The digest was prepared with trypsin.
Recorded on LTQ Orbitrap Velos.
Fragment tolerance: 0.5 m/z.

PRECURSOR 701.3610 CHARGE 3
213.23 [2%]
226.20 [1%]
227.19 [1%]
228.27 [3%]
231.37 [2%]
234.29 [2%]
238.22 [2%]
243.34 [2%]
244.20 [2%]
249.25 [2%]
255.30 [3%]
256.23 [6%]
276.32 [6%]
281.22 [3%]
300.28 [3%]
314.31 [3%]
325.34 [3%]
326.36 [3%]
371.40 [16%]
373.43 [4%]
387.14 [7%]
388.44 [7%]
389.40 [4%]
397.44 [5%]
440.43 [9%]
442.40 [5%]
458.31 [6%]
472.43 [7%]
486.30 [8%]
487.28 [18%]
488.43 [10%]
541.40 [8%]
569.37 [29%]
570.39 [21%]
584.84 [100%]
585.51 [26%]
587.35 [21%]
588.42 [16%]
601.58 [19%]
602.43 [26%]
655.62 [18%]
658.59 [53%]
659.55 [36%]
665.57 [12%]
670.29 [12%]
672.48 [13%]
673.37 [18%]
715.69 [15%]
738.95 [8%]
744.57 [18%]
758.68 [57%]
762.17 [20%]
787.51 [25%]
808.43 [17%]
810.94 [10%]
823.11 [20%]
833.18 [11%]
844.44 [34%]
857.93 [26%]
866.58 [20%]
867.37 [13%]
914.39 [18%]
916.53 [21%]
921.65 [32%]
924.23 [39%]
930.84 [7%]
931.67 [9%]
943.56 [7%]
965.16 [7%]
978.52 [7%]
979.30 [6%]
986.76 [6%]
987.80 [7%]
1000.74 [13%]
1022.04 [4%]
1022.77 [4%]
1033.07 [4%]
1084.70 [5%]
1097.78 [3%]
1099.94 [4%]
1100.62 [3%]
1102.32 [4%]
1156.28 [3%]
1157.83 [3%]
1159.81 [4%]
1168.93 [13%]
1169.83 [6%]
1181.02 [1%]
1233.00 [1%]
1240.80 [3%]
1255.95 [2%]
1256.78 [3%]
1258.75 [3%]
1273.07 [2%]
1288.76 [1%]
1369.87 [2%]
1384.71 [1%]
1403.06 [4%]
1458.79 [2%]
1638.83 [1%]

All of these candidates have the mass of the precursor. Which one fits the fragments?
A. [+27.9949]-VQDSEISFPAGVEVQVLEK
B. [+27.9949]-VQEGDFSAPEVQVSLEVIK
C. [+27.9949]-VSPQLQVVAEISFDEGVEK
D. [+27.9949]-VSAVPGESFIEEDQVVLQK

Candidate A. Series b and y, matched ions: 26 for A, 10 for B, 5 for C and 5 for D.

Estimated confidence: probable, 85%
Interpreted peaks: {"228.27": "a2", "238.22": "b2-H2O", "256.23": "b2", "276.32": "y2", "371.40": "b3 or y3-H2O", "458.31": "b4", "472.43": "y8^2", "569.37": "b5-H2O", "584.84": "y11^2", "587.35": "b5", "658.59": "y12^2", "672.48": "a6", "715.69": "y6", "758.68": "y14^2", "787.51": "b7", "823.11": "y15^2", "844.44": "y7", "866.58": "y16^2", "914.39": "b17^2", "916.53": "b8-H2O", "924.23": "y17^2", "943.56": "y8", "978.52": "b18^2", "1000.74": "y9", "1159.81": "b11", "1168.93": "y11", "1169.83": "y11+i", "1258.75": "b12"}